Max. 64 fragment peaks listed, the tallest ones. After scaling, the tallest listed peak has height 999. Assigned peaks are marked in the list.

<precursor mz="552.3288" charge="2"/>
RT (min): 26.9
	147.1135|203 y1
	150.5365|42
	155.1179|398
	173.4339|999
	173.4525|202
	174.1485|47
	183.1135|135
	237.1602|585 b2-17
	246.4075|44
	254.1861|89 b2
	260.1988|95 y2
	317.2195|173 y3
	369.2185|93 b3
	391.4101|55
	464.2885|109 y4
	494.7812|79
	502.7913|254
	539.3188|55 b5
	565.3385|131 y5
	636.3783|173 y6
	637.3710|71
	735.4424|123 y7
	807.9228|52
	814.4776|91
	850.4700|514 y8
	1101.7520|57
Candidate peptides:
- [Delta:H(2)C(2)]-VKDVATFGLK (confidence 0.70)

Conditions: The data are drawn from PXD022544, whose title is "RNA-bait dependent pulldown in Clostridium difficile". The sample analysed here came from Clostridioides difficile 630. Sample conditions: strain: 630; material: cell lysate; extract: RNA-bait pull-down eluate (streptavidin beads). The peptides result from digestion with trypsin. Fragmentation by HCD; spectra measured on Orbitrap Fusion.